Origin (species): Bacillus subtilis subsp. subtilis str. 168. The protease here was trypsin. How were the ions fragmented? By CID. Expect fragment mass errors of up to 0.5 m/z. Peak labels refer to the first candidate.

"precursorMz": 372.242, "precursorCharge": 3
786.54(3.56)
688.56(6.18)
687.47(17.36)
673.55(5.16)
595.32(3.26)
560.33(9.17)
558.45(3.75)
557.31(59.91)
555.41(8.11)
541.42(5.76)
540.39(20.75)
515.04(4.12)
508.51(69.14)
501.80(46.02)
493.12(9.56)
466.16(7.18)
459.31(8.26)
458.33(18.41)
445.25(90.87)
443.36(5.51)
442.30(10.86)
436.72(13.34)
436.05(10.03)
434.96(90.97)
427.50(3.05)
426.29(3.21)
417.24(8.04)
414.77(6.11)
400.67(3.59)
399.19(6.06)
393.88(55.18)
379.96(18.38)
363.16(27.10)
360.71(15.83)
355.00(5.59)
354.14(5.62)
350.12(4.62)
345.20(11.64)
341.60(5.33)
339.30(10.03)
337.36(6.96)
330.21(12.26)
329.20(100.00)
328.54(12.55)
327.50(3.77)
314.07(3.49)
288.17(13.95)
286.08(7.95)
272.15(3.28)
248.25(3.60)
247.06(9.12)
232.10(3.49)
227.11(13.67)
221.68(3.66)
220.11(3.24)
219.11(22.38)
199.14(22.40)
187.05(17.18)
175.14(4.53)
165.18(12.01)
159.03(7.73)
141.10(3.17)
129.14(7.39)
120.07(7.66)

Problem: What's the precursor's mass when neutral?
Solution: 1113.704 Da, the result of (m/z minus 1.00728) times 3.

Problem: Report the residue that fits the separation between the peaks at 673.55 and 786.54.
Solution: The match is leucine or isoleucine (L/I): gap 112.99, residue mass 113.08.

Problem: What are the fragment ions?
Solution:
- 175.14: y1 +R
- 232.10: y2 +G
- 329.20: y3 +P
- 165.18: y3++
- 442.30: y4 +L
- 555.41: y5 +L
- 434.96: y8++ +KGK
- 508.51: y9++ +F
- 339.30: y9+++
- 247.06: b2 +VF
- 560.33: b5 +KGK
- 673.55: b6 +L
- 337.36: b6++
- 786.54: b7 +L
- 393.88: b7++
- 219.11: a2
- 120.07: immonium F

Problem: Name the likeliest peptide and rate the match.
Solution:
1) VFKGKLLPGR, 0.99

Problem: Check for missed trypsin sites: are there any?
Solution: 2 left uncut: after K3 and K5.